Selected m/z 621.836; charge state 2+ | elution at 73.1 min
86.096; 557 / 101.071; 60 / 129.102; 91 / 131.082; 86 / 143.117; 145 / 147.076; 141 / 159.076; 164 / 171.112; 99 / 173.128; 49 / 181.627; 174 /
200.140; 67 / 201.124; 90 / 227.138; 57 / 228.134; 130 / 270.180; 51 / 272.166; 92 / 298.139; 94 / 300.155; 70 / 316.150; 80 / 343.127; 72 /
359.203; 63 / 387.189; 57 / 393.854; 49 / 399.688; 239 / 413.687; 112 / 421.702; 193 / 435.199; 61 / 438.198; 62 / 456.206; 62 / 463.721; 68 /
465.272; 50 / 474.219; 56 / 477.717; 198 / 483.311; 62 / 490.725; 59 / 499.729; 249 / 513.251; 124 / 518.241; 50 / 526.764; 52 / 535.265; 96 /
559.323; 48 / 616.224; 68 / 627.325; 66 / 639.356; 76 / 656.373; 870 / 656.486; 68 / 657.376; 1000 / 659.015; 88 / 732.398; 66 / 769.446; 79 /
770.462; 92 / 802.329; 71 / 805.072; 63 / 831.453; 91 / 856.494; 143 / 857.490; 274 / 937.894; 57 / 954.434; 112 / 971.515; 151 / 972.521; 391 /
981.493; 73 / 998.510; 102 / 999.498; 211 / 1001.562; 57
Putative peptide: SAIDSLPSLSPR (prob. 0.99)
Modifications: none | Molecular formula: C53H91N15O19 | Matched intensity: 32% | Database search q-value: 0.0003 | Neutral mass: 1241.657 Da
Fragment matches: y(3) = 359.203, y(5) = 559.323, y(6) = 656.373, y(7) = 769.446, y(8) = 856.494, b(2) = 159.076, b(3) = 272.166, b(4) = 387.189, b(5) = 474.219, b(10) = 971.515, y(6)-NH3 = 639.356, b(5)-H2O = 456.206, a(2) = 131.082, IDS-H2O internal = 298.139, AID internal = 300.155, IDS internal = 316.150, immonium L/I = 86.096

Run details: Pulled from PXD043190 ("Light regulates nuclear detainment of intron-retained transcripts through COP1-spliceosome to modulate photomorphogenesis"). The analysed material came from Arabidopsis thaliana. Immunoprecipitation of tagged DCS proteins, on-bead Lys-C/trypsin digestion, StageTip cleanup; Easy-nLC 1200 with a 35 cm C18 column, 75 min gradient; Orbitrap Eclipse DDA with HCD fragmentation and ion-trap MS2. The protein sample was treated with trypsin for digestion. Which fragmentation method? HCD.